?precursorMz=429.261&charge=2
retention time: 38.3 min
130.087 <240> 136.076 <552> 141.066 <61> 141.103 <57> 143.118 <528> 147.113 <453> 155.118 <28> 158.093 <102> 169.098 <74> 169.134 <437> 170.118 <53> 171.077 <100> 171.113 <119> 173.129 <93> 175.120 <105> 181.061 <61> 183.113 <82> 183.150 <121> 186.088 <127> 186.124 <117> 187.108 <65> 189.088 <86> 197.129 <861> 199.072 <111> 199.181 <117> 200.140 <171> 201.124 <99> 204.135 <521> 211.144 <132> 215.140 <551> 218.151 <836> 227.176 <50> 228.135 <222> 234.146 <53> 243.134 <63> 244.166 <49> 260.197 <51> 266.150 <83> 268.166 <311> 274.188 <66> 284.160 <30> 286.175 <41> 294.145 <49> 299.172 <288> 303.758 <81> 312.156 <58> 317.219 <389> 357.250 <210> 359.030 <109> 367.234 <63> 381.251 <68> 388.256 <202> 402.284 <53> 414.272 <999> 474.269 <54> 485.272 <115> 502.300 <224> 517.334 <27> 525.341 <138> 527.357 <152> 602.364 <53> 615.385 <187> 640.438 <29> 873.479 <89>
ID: EILNALGK (secure)
Modifications: none | Elemental formula: C38H68N10O12 | Calculated mass: 856.5018 Da | Bonds covered: 6 of 7 | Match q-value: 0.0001 | Neutral mass: 856.507 Da | Order taken from the database: E1-I2
Fragment assignments:
130.087 <240> [y1-NH3] 136.076 <552> [n/a] 141.066 <61> [n/a] 141.103 <57> [n/a] 143.118 <528> [n/a] 147.113 <453> [y1] 155.118 <28> [n/a] 158.093 <102> [n/a] 169.098 <74> [n/a] 169.134 <437> [n/a] 170.118 <53> [n/a] 171.077 <100> [n/a] 171.113 <119> [n/a] 173.129 <93> [n/a] 175.120 <105> [n/a] 181.061 <61> [n/a] 183.113 <82> [n/a] 183.150 <121> [n/a] 186.088 <127> [n/a] 186.124 <117> [y2-H2O] 187.108 <65> [y2-NH3] 189.088 <86> [n/a] 197.129 <861> [n/a] 199.072 <111> [n/a] 199.181 <117> [n/a] 200.140 <171> [n/a] 201.124 <99> [n/a] 204.135 <521> [y2] 211.144 <132> [n/a] 215.140 <551> [a2] 218.151 <836> [n/a] 227.176 <50> [n/a] 228.135 <222> [n/a] 234.146 <53> [n/a] 243.134 <63> [b2] 244.166 <49> [n/a] 260.197 <51> [n/a] 266.150 <83> [n/a] 268.166 <311> [n/a] 274.188 <66> [n/a] 284.160 <30> [n/a] 286.175 <41> [n/a] 294.145 <49> [n/a] 299.172 <288> [n/a] 303.758 <81> [n/a] 312.156 <58> [n/a] 317.219 <389> [y3] 357.250 <210> [n/a] 359.030 <109> [n/a] 367.234 <63> [n/a] 381.251 <68> [n/a] 388.256 <202> [y4] 402.284 <53> [n/a] 414.272 <999> [n/a] 474.269 <54> [n/a] 485.272 <115> [y5-NH3] 502.300 <224> [y5] 517.334 <27> [n/a] 525.341 <138> [n/a] 527.357 <152> [n/a] 602.364 <53> [n/a] 615.385 <187> [y6] 640.438 <29> [n/a] 873.479 <89> [n/a]
Likely also present: GIAGLGDVAEVRK, charge 3, m/z 428.92; its peaks: b2 (171.113), b4 (299.172), y3 (402.284), y5 (602.364), y8 (873.479)

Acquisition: The sample was prepared from Equus caballus. Recorded for this sample: material: dental pulp of cheek tooth; extract: guanidine hydrochloride extract. Proteolytic enzyme: trypsin. Instrument for these spectra: Q Exactive HF.